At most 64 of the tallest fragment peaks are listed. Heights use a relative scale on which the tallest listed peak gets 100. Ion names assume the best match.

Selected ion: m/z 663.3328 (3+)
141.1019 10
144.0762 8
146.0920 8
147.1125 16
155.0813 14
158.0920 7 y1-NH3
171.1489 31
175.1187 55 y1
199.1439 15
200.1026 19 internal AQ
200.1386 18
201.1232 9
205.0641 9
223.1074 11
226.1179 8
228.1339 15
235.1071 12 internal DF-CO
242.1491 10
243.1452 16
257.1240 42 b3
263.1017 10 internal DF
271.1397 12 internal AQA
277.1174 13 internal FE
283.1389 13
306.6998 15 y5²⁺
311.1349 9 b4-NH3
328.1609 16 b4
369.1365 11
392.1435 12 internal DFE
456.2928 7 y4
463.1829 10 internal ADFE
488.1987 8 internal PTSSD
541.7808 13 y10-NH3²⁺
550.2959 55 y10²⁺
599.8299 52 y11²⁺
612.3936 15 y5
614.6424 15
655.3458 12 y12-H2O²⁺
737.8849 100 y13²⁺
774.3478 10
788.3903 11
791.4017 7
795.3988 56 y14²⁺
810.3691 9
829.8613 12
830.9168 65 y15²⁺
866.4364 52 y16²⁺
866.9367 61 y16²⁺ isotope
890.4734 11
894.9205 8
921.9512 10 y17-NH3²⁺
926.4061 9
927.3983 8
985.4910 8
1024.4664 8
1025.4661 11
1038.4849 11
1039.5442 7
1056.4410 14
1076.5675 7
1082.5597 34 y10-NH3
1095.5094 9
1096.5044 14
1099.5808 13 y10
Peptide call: GAQAADFEVPTSSDRAPIR
Estimated probability: 0.99
Formula: C84H134N26O30; Precursor mass error: +0.3 ppm; Bonds covered: 9 of 18; Source protein: NAD(P)(+) transhydrogenase (Si-specific) (PHATRDRAFT_45428, B7FXN2); Precursor neutral mass: 1986.977 Da

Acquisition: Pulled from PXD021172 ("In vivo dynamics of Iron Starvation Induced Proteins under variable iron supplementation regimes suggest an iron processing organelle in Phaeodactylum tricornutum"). The sample analysed here came from Phaeodactylum tricornutum. Conditions of this sample: material: cells. Proteins were subjected to digestion with trypsin. The data come from Q Exactive Plus.